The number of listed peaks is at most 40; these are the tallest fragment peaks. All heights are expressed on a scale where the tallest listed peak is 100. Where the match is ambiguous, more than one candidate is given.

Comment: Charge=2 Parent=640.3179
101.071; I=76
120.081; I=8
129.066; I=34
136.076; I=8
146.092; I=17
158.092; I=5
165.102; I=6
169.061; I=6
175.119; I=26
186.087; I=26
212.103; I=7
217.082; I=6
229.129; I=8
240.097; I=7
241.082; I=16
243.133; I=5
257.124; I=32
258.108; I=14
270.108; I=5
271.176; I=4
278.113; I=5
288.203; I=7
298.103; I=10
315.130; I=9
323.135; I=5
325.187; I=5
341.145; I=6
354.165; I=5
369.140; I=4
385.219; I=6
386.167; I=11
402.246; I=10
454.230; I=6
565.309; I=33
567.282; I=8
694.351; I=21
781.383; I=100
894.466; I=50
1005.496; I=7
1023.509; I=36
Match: AGQELSEYNLR
Confidence: high, 99%
Not ruled out: none
Mods: none
Chemical formula: C54H86N16O20
Theoretical neutral mass: 1278.6204 Da
Intensity explained: 85%
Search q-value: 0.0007
Source protein: NAD(P)H-quinone oxidoreductase subunit M (ndhM, Q31LQ7)
Precursor neutral mass: 1278.621 Da
Termini: one end was not made by the enzyme
Peaks accounted for:
ion	m/z
y(6)	781.38
a(2)	101.07
y(7)	894.47
y(8)	1023.51
b(2)	129.07
y(4)	565.31
b(3)	257.12
int GQ	186.09
y(1)	175.12
y(5)	694.35
int QE	258.11
b(4)	386.17
y(3)	402.25
int GQE	315.13
a(3)	229.13
immonium Y	136.08
y(9)-H2O++	567.28
y(2)	288.20
b(3)-NH3	240.10
y(8)-H2O	1005.50
y(3)-NH3	385.22
int SE	217.08
int EL	243.13
y(1)-NH3	158.09
int YN	278.11
y(2)-NH3	271.18
b(4)-NH3	369.14

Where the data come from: The sample was taken from Synechococcus elongatus PCC 7942 = FACHB-805. Sample conditions: strain: PCC 7942; material: isolated thylakoid membranes; genotype: wild type; medium: BG11; treatment: growth light (40 µmol photons m-2 s-1); time: 14 days. The peptides come from proteins digested with trypsin. Acquisition was done on Q Exactive.